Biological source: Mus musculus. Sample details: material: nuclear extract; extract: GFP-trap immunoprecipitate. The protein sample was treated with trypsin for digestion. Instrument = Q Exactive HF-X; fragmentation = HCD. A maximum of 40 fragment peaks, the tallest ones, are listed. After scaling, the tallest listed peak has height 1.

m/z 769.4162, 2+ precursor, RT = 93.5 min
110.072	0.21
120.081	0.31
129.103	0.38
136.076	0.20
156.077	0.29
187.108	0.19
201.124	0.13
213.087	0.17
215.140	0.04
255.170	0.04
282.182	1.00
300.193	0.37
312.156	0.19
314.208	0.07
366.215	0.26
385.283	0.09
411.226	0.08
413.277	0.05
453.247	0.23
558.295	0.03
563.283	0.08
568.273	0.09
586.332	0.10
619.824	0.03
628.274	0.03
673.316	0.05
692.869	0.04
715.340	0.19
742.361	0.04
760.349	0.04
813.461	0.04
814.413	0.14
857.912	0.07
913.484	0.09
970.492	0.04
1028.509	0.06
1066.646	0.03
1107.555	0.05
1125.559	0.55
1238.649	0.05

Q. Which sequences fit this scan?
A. VSILPDVVFDSPLH
Conf.: near certain, 99%

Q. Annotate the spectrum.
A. 110.072 -> immonium H, 120.081 -> immonium F, 156.077 -> y1, 187.108 -> b2, 201.124 -> int(SI), 213.087 -> int(PD), 282.182 -> b3-18, 300.193 -> b3, 312.156 -> int(PDV), 314.208 -> int(SIL), 366.215 -> y3, 385.283 -> a4, 411.226 -> int(PDVV), 413.277 -> b4, 453.247 -> y4, 558.295 -> int(PDVVF), 563.283 -> y10^2, 568.273 -> y5, 619.824 -> y11^2, 673.316 -> int(PDVVFD), 715.340 -> y6, 814.413 -> y7, 913.484 -> y8, 1028.509 -> y9, 1107.555 -> y10-18, 1125.559 -> y10, 1238.649 -> y11